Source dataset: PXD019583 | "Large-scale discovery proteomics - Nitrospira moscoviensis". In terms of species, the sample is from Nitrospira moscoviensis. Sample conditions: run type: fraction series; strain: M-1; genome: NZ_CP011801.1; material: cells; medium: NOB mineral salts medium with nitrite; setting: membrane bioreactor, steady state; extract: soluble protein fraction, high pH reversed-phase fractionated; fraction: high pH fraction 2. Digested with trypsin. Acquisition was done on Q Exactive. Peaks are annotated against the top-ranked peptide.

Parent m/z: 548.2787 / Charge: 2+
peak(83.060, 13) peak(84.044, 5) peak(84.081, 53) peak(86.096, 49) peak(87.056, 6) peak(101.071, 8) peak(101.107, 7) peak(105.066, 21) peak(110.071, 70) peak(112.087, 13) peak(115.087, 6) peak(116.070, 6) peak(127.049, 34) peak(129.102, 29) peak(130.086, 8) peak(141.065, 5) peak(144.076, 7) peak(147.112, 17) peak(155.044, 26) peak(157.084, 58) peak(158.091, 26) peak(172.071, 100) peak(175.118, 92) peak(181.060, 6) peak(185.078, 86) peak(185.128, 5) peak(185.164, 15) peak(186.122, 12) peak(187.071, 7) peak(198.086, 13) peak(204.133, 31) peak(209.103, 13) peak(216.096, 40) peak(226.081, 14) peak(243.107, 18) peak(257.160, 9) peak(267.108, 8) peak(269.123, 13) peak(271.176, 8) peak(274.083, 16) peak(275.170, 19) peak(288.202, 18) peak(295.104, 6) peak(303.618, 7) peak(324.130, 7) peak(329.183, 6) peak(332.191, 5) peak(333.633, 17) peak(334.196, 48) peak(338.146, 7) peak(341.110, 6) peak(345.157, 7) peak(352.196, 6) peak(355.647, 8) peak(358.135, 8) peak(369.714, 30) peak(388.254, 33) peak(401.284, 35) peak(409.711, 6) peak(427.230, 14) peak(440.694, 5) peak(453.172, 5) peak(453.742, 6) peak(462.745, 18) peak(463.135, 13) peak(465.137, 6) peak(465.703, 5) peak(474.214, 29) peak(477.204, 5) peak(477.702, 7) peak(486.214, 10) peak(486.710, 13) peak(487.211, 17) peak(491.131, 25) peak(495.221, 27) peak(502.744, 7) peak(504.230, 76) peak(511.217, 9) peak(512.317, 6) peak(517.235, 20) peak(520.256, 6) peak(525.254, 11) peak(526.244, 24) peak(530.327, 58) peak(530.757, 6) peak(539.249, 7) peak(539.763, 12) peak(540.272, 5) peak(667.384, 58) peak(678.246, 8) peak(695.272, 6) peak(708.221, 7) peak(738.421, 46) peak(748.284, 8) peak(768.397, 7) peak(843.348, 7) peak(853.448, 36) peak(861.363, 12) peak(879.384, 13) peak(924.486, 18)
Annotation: y1 at 175.118, y2 at 288.202, y3 at 401.284, y4 at 530.327, y5 at 667.384, y5++ at 334.196, y6 at 738.421, y6++ at 369.714, y7 at 853.448, y7++ at 427.230, y8 at 924.486, y8++ at 462.745, b2 at 172.071, b3 at 243.107, b4 at 358.135, b7 at 695.272, y1-NH3 at 158.091, y2-NH3 at 271.176, y4-H2O at 512.317, y8-H2O++ at 453.742, b2-NH3 at 155.044, b3-NH3 at 226.081, b4-NH3 at 341.110, b7-NH3 at 678.246, a2 at 144.076, p-NH3++ at 539.763, internal AD at 187.071, internal AH at 209.103, internal HE at 267.108, internal DAH at 324.130, internal AHE at 338.146, internal DAHE at 453.172, immonium E-H2O at 84.044, immonium L/I at 86.096, immonium N at 87.056, immonium H at 110.071, immonium R-NH3 at 112.087
Peptide call: GNADAHEILR
Chance of being right: 0.99
Calculated mass: 1094.5469 Da
Mass error: -3.7 ppm
Cleavages seen: 8 of 9
Protein match: Polymerase nucleotidyl transferase domain-containing protein (NITMOv2_1696, A0A0K2GAX1)
Position in protein: 83-92
Taxon: Nitrospira moscoviensis